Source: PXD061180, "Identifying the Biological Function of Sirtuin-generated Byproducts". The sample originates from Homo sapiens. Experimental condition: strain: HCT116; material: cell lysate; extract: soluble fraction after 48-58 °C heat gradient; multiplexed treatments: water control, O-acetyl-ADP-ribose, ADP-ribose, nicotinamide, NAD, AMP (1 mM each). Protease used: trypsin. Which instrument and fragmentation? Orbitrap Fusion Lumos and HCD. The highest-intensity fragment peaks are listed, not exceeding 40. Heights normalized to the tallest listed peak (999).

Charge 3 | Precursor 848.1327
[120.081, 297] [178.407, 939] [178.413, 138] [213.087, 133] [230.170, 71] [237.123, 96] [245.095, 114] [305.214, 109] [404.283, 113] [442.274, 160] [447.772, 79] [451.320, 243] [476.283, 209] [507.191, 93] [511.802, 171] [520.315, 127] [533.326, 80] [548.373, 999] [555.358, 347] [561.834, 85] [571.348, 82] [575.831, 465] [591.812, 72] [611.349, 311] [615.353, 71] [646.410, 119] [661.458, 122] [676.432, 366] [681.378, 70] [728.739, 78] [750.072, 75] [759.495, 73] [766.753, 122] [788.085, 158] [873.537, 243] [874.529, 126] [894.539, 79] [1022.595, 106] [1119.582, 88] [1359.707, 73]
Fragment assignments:
451.32	y1 +K[TMTpro]
548.37	y2 +P
661.46	y3 +I
873.54	y5 +PD
442.27	b1 +[TMTpro]-H
555.36	b2 +L
894.54	b5 +PLE
447.77	b5++
476.28	b6++ +G
1022.60	b7 +A
511.80	b7++
575.83	b8++ +Q
611.35	b9++ +A
213.09	int. DP
120.08	immonium F
305.21	intact tag
Rank 1: [TMTpro]-HLPLEGAQAFADDPDIPK[TMTpro], 99%
PTMs: a TMTpro tag on the N-terminus and a TMTpro tag on K18 | Chemical formula: C103[13C]14H182N24[15N]4O34 | Error: +1.5 ppm | Matched intensity: 54% | Protein: Uridine diphosphate glucose pyrophosphatase NUDT14 (NUDT14, O95848) | Location: 183-200 | Neutral mass: 2541.376 Da | Peptide ends: one end was not made by the enzyme | Order not shown by the fragments: P3-E5, F10-D13, P14-D15